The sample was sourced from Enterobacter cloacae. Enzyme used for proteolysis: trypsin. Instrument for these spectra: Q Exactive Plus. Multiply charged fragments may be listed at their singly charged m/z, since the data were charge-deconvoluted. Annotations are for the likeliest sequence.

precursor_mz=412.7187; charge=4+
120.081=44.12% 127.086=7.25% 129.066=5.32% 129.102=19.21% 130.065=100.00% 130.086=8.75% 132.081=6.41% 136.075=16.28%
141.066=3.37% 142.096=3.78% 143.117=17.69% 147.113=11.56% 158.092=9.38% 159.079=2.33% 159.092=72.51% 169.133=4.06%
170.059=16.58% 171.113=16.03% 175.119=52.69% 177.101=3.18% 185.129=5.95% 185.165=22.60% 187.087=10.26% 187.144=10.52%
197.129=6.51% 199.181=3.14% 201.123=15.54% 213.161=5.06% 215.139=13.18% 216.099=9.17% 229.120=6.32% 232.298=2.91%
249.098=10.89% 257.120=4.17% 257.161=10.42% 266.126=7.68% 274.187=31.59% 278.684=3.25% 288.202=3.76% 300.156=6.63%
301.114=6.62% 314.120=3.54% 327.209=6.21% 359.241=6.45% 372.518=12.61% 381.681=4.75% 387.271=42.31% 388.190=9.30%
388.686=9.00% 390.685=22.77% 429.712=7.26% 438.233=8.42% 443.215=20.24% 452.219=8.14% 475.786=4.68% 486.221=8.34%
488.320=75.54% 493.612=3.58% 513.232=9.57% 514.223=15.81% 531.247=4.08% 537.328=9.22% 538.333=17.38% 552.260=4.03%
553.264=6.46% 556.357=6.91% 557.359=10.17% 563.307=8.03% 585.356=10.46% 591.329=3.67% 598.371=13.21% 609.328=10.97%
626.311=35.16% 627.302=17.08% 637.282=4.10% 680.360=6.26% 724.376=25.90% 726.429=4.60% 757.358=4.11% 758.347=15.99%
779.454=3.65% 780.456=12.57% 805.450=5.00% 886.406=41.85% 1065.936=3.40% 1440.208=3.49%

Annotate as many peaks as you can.
y(1) = 175.119 | y(2) = 274.187 | y(3) = 387.271 | y(4) = 488.320 | b(2) = 266.126 | b(4) = 531.247 | b(6)++ = 388.190 | b(7)++ = 452.219 | y(1)-NH3 = 158.092 | y(2)-NH3 = 257.161 | b(2)-NH3 = 249.098 | b(4)-H2O = 513.232 | b(4)-NH3 = 514.223 | b(4)-H2O++ = 257.120 | b(5)-H2O = 626.311 | b(5)-NH3 = 627.302 | b(6)-H2O = 757.358 | b(6)-NH3 = 758.347 | b(7)-NH3 = 886.406 | b(7)-H2O++ = 443.215 | internal-IV-CO = 185.165 | internal-TI-CO = 187.144 | internal-TI-H2O = 197.129 | internal-IV = 213.161 | internal-TI = 215.139 | imm. W = 159.092

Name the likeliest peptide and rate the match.
QHQHLMQAWTIVR (99%)